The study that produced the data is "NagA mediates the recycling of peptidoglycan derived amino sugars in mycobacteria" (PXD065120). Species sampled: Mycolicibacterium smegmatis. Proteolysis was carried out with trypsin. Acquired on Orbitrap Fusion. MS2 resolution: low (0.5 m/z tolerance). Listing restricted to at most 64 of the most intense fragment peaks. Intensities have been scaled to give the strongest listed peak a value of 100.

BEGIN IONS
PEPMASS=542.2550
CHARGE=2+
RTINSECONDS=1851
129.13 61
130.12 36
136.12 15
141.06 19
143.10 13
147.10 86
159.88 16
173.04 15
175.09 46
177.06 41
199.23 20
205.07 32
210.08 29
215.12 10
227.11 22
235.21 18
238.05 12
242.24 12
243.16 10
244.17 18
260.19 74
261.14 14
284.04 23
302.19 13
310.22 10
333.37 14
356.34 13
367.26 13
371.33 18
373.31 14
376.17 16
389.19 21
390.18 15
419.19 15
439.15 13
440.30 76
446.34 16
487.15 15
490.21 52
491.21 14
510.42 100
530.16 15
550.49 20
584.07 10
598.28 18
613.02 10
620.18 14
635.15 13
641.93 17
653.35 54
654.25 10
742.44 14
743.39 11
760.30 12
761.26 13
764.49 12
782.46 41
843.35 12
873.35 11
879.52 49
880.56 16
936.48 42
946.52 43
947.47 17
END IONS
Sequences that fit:
#1 M[Oxidation]GPEYTELK [99%]
Mods: oxidation on M1; Elemental formula: C47H74N10O17S; Theoretical neutral mass: 1082.4954 Da; Precursor mass error: +0.0 ppm; Cleavages seen: 8 of 8; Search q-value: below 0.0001; Source protein: Lipoyl synthase (lipA, A0R075); Organism: Mycolicibacterium smegmatis; Neutral mass: 1082.495 Da
Fragment matches: 129.13 -> y1-H2O, 136.12 -> Imm-Y, 147.10 -> y1, 177.06 -> a2, 205.07 -> b2, 242.24 -> y2-H2O, 260.19 -> y2, 284.04 -> b3-H2O, 302.19 -> b3, 389.19 -> y3, 440.30 -> y7++, 490.21 -> y4, 491.21 -> y4 isotope, 653.35 -> y5, 654.25 -> y5 isotope, 782.46 -> y6, 879.52 -> y7, 880.56 -> y7 isotope, 936.48 -> y8